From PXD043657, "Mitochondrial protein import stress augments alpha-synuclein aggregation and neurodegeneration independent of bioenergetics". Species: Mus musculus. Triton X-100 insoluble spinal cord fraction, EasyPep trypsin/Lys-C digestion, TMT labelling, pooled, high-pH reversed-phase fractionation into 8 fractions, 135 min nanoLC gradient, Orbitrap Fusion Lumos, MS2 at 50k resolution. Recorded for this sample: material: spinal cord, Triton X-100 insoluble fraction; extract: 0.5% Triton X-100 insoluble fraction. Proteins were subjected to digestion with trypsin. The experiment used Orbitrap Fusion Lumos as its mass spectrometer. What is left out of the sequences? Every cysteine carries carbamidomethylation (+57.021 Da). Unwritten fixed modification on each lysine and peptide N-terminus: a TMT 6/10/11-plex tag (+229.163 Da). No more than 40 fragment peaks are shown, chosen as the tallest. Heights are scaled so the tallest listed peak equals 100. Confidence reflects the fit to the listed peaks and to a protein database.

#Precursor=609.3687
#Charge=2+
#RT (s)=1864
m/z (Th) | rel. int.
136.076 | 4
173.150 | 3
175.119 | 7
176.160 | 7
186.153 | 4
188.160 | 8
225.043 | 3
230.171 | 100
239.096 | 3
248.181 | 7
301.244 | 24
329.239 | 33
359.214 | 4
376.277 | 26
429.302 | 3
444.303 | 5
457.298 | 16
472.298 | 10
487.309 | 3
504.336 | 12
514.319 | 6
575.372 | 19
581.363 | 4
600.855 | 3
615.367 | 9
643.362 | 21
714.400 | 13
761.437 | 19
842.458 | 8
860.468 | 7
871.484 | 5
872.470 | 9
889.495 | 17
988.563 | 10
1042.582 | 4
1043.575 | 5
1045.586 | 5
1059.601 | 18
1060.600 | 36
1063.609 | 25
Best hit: VQGEAQK [0.99]
Modifications: only the fixed ones
Calculated monoisotopic mass: 1216.7181 Da
Intensity explained: 66%
Cleavages seen: 6 of 6
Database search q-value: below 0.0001
Residues whose order the peaks leave open: none
Interpreted peaks:
376.277	y1
504.336	y2
575.372	y3
761.437	y5
889.495	y6
329.239	b1
457.298	b2
514.319	b3
643.362	b4
714.400	b5
842.458	b6
487.309	y2-NH3
871.484	y6-H2O
872.470	y6-NH3
301.244	a1
429.302	a2
615.367	a4
600.855	p-NH3^2
230.171	cleaved tag